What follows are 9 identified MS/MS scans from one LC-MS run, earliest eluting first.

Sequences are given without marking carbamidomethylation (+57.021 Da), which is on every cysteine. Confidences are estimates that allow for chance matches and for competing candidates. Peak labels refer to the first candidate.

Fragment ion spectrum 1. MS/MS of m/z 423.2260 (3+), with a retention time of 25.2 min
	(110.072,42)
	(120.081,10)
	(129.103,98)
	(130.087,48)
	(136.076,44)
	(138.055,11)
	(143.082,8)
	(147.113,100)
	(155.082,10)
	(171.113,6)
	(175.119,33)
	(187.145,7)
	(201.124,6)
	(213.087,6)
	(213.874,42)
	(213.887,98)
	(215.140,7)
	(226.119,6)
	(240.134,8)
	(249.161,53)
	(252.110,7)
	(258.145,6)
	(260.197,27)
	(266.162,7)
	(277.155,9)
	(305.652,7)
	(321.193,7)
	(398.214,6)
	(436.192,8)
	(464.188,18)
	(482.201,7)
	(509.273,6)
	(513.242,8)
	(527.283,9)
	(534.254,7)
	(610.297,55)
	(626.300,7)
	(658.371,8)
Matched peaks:
* 110.072 = H immonium
* 129.103 = y1-H2O
* 130.087 = y1-NH3
* 147.113 = y1
* 240.134 = b2-H2O
* 258.145 = b2
* 266.162 = y2-H2O
* 305.652 = y5++
* 398.214 = y3
* 464.188 = PDNH internal
* 513.242 = y4
* 527.283 = b5-H2O
* 610.297 = y5
* 658.371 = b6
Shortlist:
1. EKVTSLPDNHK	99%
Precursor error: -0.5 ppm; Matched intensity: 49%; Species: Homo sapiens

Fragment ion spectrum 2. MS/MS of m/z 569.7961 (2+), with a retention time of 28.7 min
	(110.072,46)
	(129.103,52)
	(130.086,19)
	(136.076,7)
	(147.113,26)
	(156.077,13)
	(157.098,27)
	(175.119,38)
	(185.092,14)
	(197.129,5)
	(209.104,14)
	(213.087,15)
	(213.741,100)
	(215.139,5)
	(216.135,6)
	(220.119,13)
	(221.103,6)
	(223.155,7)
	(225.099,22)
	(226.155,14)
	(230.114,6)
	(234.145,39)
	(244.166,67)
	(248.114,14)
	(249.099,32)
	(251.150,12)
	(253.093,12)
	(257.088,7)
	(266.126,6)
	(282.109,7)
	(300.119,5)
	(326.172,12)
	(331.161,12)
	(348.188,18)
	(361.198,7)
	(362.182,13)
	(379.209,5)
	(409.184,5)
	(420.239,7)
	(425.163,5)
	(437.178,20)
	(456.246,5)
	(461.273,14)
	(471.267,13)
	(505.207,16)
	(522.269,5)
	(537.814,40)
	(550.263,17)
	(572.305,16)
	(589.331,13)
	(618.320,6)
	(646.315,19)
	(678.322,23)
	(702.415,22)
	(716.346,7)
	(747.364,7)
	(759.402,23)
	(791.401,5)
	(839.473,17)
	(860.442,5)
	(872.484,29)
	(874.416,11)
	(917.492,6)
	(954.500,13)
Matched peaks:
* 110.072 = H immonium
* 129.103 = y1-H2O
* 130.086 = y1-NH3
* 147.113 = y1
* 157.098 = a2
* 185.092 = b2
* 216.135 = y2-H2O
* 234.145 = y2
* 282.109 = b3-H2O
* 300.119 = b3
* 331.161 = y3-NH3
* 348.188 = y3
* 379.209 = HIQ internal
* 409.184 = a4
* 420.239 = y7++
* 437.178 = b4
* 461.273 = y4
* 522.269 = a5
* 550.263 = b5
* 572.305 = y5-NH3
* 589.331 = y5
* 678.322 = b6
* 702.415 = y6
* 791.401 = b7
* 839.473 = y7
* 954.500 = y8
Shortlist:
1. SPDHIQLNSK	99%
Precursor error: -0.2 ppm; Matched intensity: 42%; Species: Homo sapiens

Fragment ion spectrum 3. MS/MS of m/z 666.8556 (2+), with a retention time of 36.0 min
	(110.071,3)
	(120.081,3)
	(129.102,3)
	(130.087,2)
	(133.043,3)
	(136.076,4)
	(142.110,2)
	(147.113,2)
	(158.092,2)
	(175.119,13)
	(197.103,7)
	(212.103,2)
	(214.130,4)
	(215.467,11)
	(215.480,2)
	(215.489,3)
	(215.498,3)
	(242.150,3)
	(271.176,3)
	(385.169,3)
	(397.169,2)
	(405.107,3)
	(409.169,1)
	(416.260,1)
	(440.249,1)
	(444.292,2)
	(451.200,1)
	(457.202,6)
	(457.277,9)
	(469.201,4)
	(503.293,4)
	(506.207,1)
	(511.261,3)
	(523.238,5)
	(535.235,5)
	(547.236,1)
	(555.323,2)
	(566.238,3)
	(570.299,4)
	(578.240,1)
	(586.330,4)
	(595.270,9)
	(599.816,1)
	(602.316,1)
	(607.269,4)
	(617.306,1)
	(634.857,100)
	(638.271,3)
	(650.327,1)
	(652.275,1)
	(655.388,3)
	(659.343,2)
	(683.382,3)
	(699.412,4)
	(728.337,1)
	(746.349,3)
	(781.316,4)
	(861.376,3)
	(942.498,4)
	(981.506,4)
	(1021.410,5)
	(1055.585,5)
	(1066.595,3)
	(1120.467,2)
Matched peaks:
* 158.092 = y1-NH3
* 175.119 = y1
* 197.103 = b2-NH3
* 214.130 = b2
* 271.176 = y2-NH3
* 416.260 = y3
* 503.293 = y4
* 570.299 = b5
* 586.330 = y5-CH4SO
* 634.857 = p-CH4SO++
* 650.327 = y5
* 655.388 = a6
* 683.382 = b6
* 699.412 = y6-CH4SO
* 942.498 = y8-CH4SO
* 981.506 = b9-CH4SO
* 1055.585 = y9-CH4SO
Shortlist:
1. GRLNELM(+15.99)SQIR	90%
Precursor error: -1.0 ppm; Matched intensity: 53%

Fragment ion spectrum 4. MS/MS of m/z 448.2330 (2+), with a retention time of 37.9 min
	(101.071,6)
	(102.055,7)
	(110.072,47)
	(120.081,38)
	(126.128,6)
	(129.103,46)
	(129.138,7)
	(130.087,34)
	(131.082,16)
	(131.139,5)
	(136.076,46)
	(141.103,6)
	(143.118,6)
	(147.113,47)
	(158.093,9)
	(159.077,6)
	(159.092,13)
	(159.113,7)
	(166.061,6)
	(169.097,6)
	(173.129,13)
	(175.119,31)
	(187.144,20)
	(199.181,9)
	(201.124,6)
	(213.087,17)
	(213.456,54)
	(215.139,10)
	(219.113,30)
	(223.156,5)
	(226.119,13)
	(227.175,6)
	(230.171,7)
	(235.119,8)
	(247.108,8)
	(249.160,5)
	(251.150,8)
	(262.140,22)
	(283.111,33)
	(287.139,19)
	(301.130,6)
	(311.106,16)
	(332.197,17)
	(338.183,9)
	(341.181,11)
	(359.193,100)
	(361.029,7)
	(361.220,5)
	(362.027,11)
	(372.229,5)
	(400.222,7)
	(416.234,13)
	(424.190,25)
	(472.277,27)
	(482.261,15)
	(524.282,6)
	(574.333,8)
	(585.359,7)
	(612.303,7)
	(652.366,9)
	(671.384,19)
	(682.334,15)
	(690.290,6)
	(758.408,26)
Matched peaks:
* 129.103 = y1-H2O
* 130.087 = y1-NH3
* 136.076 = Y immonium
* 147.113 = y1
* 247.108 = b2-CH4SO
* 262.140 = y2
* 283.111 = a2
* 311.106 = b2
* 341.181 = y3-H2O
* 359.193 = y3
* 416.234 = p-CH4SO++
* 424.190 = b3
* 472.277 = y4
* 585.359 = y5
Shortlist:
1. M(+15.99)YLLPDK	99%
Precursor error: -0.7 ppm; Matched intensity: 41%; Species: Homo sapiens

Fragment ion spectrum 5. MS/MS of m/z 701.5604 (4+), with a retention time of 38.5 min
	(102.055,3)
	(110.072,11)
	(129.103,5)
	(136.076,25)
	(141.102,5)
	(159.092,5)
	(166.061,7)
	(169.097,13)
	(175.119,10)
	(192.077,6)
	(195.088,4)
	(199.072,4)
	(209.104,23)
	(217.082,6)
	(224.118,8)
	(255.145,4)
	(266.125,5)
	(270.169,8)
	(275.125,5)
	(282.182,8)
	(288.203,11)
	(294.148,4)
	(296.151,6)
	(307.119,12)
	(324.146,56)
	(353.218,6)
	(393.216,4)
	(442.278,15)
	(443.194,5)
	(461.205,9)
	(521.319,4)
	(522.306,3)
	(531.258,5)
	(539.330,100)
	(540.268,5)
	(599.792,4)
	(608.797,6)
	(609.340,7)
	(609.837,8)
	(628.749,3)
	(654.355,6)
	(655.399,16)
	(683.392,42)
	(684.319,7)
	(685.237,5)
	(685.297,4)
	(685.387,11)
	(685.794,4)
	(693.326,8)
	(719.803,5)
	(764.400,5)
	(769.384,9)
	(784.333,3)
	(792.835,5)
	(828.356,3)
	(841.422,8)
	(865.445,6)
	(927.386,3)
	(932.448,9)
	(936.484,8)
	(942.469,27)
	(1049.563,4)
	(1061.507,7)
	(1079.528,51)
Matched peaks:
* 102.055 = E immonium
* 110.072 = H immonium
* 136.076 = Y immonium
* 175.119 = y1
* 209.104 = b2
* 266.125 = b3
* 270.169 = y5++
* 288.203 = y2
* 442.278 = y4
* 522.306 = y5-NH3
* 539.330 = y5
* 628.749 = b12++
* 654.355 = y6
* 685.297 = b13++
* 685.794 = b13++ M+1
* 719.803 = b14-H2O++
* 769.384 = y7
* 792.835 = b15++
* 927.386 = b18-H2O++
* 932.448 = y8
Shortlist:
1. AHGGPNFM(+15.99)M(+15.99)HSGISQASEYDDPPGLR	99%
Precursor error: -0.0 ppm; Matched intensity: 38%; Species: Homo sapiens

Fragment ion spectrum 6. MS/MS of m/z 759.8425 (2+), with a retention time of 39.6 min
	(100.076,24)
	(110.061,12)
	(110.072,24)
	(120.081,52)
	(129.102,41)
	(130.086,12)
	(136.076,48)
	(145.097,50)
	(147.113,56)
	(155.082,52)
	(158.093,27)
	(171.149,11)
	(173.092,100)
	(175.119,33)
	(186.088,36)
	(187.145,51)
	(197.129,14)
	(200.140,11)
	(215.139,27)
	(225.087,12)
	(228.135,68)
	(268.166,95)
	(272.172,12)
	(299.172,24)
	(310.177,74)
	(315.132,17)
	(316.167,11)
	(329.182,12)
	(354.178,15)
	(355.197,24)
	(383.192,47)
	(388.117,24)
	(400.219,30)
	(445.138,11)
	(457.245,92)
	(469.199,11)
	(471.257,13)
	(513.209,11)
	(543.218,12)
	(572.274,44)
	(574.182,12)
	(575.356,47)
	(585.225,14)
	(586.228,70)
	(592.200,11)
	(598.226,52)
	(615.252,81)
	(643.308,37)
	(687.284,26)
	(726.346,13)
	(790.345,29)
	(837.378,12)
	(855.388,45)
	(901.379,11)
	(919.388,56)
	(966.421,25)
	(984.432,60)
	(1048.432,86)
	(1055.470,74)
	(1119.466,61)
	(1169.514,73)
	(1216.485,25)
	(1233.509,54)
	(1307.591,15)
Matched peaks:
* 120.081 = F immonium
* 129.102 = y1-H2O
* 130.086 = y1-NH3
* 136.076 = Y immonium
* 145.097 = a2
* 147.113 = y1
* 155.082 = b2-H2O
* 158.093 = NA-CO internal
* 173.092 = b2
* 186.088 = NA internal
* 187.145 = TL-CO internal
* 197.129 = TL-H2O internal
* 200.140 = LN-CO internal
* 215.139 = TL internal
* 228.135 = LN internal
* 268.166 = b3-H2O
* 299.172 = LNA internal
* 310.177 = y2
* 315.132 = NAE internal
* 329.182 = TLN internal
* 383.192 = b4-NH3
* 400.219 = b4
* 457.245 = y3
* 471.257 = b5
* 572.274 = y4
* 643.308 = y5
* 726.346 = y6-CH4SO
* 790.345 = y6
* 855.388 = y7-CH4SO
* 901.379 = y7-H2O
* 919.388 = y7
* 984.432 = y8-CH4SO
* 1048.432 = y8
* 1055.470 = y9-CH4SO
* 1119.466 = y9
* 1169.514 = y10-CH4SO
* 1216.485 = y10-NH3
* 1233.509 = y10
Shortlist:
1. ATLNAEEM(+15.99)ADFYK	99%
Precursor error: -0.2 ppm; Matched intensity: 74%; Species: Homo sapiens

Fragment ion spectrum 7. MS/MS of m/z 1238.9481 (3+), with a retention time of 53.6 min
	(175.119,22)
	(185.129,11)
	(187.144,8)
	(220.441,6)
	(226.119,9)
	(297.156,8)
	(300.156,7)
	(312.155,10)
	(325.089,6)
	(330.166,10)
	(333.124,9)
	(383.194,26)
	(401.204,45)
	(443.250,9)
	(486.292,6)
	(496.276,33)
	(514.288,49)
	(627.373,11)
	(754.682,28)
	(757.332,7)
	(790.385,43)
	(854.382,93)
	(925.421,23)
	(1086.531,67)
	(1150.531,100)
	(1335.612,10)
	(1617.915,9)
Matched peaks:
* 175.119 = y1
* 185.129 = b2
* 226.119 = QP internal
* 297.156 = PQA internal
* 300.156 = b3
* 312.155 = LDT-H2O internal
* 330.166 = LDT internal
* 333.124 = QM(+15.99)G internal
* 383.194 = b4-H2O
* 401.204 = b4
* 443.250 = LDTL internal
* 486.292 = a5
* 496.276 = b5-H2O
* 514.288 = b5
* 627.373 = b6
* 757.332 = y6
* 790.385 = y7-CH4SO
* 854.382 = y7
* 925.421 = y8
* 1086.531 = y10-CH4SO
* 1150.531 = y10
* 1335.612 = y12
Shortlist:
1. ALDTLIQSGPALSHLVSQTTAQM(+15.99)GQPQAPM(+15.99)GSYQR	90%
Precursor error: +2.2 ppm; Matched intensity: 91%; Species: Homo sapiens

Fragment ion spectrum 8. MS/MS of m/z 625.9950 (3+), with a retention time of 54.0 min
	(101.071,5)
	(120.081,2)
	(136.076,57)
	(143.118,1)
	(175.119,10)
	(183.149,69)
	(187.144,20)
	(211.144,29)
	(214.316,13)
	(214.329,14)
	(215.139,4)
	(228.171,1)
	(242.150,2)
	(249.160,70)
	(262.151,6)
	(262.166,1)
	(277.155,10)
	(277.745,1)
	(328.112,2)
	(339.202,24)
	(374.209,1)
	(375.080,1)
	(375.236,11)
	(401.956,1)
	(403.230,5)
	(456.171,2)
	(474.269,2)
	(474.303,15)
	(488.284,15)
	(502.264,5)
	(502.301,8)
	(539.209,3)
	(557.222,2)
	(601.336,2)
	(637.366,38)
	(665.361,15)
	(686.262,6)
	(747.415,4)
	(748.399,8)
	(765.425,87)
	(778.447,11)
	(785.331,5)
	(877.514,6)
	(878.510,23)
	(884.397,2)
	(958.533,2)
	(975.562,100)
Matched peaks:
* 101.071 = Q immonium
* 136.076 = Y immonium
* 175.119 = y1
* 187.144 = a2
* 215.139 = b2
* 403.230 = y3
* 502.301 = y4
* 665.361 = y5
* 778.447 = y6
* 877.514 = y7
Shortlist:
1. TLPDDQTEVVIYVVER	90%
Precursor error: +0.3 ppm; Matched intensity: 19%; Species: Homo sapiens

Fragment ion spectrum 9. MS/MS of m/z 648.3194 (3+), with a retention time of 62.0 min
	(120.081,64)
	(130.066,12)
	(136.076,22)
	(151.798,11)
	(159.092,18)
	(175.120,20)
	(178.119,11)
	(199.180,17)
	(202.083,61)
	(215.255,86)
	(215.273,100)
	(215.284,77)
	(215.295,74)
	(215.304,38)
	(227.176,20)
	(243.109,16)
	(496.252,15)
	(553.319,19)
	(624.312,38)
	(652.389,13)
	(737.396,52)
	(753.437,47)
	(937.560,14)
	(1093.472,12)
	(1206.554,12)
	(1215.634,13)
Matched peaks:
* 120.081 = F immonium
* 136.076 = Y immonium
* 159.092 = W immonium
* 175.120 = y1
* 496.252 = y4
* 624.312 = y5
* 737.396 = y6
* 1093.472 = b8
* 1206.554 = b9
Shortlist:
1. KYQDWGWEILQSFSR	90%
Precursor error: -0.5 ppm; Matched intensity: 29%; Species: Homo sapiens

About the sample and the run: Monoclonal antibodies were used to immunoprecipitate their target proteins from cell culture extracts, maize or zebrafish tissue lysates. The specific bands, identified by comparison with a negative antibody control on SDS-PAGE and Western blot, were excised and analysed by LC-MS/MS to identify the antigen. Sample details: material: SDS-PAGE gel band of immunoprecipitate; treatment: immunoprecipitation with monoclonal antibody; extract: antibody pull-down, in-gel digest. The peptides come from proteins digested with trypsin. The fragmentation method was HCD.